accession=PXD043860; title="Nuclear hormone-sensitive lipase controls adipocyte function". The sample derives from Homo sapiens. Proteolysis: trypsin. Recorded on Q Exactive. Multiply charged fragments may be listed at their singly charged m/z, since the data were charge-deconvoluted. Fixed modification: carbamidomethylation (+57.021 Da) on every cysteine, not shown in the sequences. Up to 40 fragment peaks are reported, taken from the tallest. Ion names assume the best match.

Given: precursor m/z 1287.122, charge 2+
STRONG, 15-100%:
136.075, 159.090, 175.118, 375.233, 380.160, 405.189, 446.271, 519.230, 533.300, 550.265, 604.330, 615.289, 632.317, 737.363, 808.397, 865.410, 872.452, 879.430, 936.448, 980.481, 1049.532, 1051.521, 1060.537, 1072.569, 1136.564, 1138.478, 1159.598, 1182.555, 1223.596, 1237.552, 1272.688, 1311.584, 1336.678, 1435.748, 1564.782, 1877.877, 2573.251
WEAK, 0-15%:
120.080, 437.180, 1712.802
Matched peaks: y(12) (1223.596), y(13) (1336.678), y(9) (936.448), y(11) (1136.564), y(12)-CH4SO (1159.598), b(5) (632.317), y(8) (865.410), y(6) (604.330), b(4) (519.230), y(1) (175.118), imm. W (159.090), y(13)-CH4SO (1272.688), y(5) (533.300), b(9) (1138.478), y(3) (375.233), b(5)-NH3 (615.289), b(10) (1237.552), y(4) (446.271), y(14) (1435.748), y(10) (1049.532), y(9)-CH4SO (872.452), y(11)-CH4SO (1072.569), y(15) (1564.782), b(3) (405.189), imm. F (120.080)
Leading candidate: AFWNITEM[Oxidation]EVLSSLANM[Oxidation]ASATVR
Confidence in the match: confident
Close rivals: none in contention
Modifications: oxidation on M8 and oxidation on M17 | Elemental formula: C111H177N29O37S2 | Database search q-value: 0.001 | Taxon: Homo sapiens | Residues whose order the peaks leave open: A1-W3, T6-M8, N16-M17, T21-V22